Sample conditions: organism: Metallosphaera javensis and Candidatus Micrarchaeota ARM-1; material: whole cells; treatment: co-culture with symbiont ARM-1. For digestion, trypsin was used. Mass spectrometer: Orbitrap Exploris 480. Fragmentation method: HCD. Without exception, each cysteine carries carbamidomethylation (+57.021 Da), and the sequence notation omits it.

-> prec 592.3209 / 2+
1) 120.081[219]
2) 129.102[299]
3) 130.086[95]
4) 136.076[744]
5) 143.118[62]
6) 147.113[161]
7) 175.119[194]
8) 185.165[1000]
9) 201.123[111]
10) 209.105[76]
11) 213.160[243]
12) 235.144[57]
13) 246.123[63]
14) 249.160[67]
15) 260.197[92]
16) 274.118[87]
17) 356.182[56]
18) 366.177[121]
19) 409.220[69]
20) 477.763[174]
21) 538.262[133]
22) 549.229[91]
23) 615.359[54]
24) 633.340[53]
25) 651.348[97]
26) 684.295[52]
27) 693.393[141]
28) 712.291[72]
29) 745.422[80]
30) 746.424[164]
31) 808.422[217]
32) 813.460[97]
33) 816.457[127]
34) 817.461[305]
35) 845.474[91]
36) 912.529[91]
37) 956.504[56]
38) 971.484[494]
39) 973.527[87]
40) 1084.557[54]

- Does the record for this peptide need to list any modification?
  The answer is no.

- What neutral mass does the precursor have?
  1182.627 Da, calculated as (m/z − 1.00728) × 2.

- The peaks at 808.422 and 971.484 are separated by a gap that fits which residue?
  A difference of 163.062 is observed; it matches tyrosine (Y), residue mass 163.063.

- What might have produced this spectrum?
  VIYDGYNVIK
Reliability: 0.99

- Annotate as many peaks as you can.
  m/z 147.113: y1
m/z 260.197: y2
m/z 693.393: y6
m/z 808.422: y7
m/z 971.484: y8
m/z 213.160: b2
m/z 129.102: y1-18
m/z 130.086: y1-17
m/z 185.165: a2
m/z 136.076: imm(Y)

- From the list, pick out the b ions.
  b2.

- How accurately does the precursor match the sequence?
  The m/z calculates to 592.3215, so the error is -1.0 ppm.

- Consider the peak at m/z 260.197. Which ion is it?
  The peak at m/z 260.197 is the ion y2, which here means the last 2 residues (IK), charge 1+.